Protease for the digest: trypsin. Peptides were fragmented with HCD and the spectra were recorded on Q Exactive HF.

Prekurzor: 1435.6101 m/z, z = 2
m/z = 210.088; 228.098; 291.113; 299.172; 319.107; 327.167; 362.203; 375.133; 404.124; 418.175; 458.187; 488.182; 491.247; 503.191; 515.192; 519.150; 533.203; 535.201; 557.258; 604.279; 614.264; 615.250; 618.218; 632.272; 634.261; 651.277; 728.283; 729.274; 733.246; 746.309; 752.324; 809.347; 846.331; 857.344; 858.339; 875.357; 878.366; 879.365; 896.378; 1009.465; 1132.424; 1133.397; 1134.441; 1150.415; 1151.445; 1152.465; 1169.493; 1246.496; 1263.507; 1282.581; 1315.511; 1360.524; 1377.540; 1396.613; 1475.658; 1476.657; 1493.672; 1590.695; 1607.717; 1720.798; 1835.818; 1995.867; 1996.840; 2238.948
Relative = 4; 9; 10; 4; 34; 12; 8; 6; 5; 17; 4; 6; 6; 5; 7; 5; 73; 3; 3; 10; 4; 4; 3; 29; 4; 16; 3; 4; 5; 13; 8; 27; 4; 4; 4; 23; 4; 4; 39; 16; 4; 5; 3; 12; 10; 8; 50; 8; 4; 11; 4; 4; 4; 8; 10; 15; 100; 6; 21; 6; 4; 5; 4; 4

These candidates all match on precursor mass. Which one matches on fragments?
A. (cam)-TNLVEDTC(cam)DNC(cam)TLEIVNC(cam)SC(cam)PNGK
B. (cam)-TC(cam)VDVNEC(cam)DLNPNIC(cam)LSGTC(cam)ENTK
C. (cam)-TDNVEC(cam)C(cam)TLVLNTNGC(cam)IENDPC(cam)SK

Candidate B. How many b and y ions match? 0 for A, 25 for B and 1 for C.

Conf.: fairly confident
Marked peaks:
| m/z | ion |
|---|---|
| 1493.672 | y13 |
| 533.203 | b4 |
| 1169.493 | y10 |
| 896.378 | y8 |
| 319.107 | b2 |
| 632.272 | b5 |
| 809.347 | y7 |
| 875.357 | b7 |
| 1607.717 | y14 |
| 418.175 | b3 |
| 1009.465 | y9 |
| 651.277 | y5 |
| 1476.657 | y13-NH3 |
| 746.309 | b6 |
| 1150.415 | b9 |
| 1282.581 | y11 |
| 1475.658 | y13-H2O |
| 291.113 | a2 |
| 604.279 | a5 |
| 1152.465 | y10-NH3 |
| 362.203 | y3 |
| 752.324 | y6 |
| 1396.613 | y12 |
| 515.192 | b4-H2O |
| 1720.798 | y15 |
| 491.247 | y4 |
| 375.133 | internal-C(cam)VD |
| 1590.695 | y14-NH3 |
| 1133.397 | b9-NH3 |
| 519.150 | internal-NEC(cam)D |
| 404.124 | internal-NEC(cam) |
| 1995.867 | y17 |
| 503.191 | internal-VNEC(cam) |
| 2238.948 | y19 |
| 1263.507 | b10 |
| 1835.818 | y16 |
| 1377.540 | b11 |
| 1360.524 | b11-NH3 |
| 858.339 | b7-NH3 |
| 857.344 | b7-H2O |
| 614.264 | b5-H2O |
| 879.365 | y8-H2O M+1 |
| 458.187 | internal-DVNE |
| 878.366 | y8-H2O |